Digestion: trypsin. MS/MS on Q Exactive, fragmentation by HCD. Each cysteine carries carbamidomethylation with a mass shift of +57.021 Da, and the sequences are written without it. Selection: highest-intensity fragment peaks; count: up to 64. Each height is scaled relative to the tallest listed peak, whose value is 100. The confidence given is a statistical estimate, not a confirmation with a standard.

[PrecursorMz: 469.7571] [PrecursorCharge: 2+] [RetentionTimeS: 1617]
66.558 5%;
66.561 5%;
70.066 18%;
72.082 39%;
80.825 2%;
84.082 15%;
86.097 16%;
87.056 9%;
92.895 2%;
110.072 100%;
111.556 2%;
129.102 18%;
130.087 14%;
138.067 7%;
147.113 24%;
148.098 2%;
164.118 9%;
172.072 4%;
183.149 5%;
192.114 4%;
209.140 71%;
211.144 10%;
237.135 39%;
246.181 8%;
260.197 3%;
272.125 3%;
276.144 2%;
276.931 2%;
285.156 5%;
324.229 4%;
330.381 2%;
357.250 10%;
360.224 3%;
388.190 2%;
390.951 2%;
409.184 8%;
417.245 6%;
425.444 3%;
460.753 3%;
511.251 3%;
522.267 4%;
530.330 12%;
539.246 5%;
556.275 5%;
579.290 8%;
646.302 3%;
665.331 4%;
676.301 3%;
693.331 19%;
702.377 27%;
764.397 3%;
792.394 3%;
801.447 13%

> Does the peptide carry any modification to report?
No, nothing to report.

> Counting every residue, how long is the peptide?
9 residues.

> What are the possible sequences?
HVGDLGNVK
Estimated probability: 99%

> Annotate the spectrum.
m/z 110.072: imm. H
m/z 209.140: a2
m/z 237.135: b2
m/z 72.082: imm. V
m/z 702.377: y7
m/z 147.113: y1
m/z 693.331: b7
m/z 129.102: y1-H2O
m/z 86.097: imm. L/I
m/z 84.082: imm. K-NH3
m/z 130.087: y1-NH3
m/z 801.447: y8
m/z 530.330: y5
m/z 87.056: imm. N
m/z 246.181: y2
m/z 579.290: b6
m/z 409.184: b4
m/z 417.245: y4
m/z 285.156: int(LGN)
m/z 522.267: b5
m/z 172.072: int(GN)
m/z 360.224: y3
m/z 460.753: p-H2O++
m/z 792.394: b8
m/z 272.125: int(VGD)
m/z 676.301: b7-NH3
m/z 276.144: b3-H2O
m/z 388.190: b8-NH3++

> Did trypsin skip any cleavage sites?
Missed cleavages: none.

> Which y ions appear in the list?
y1, y2, y3, y4, y5, y7 and y8.

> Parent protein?
Superoxide dismutase [Cu-Zn] (SOD1, P09670, Ovis aries), residues 79 to 87 (other genes whose proteins hold it: 2).

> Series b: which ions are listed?
b2, b4, b5, b6, b7 and b8.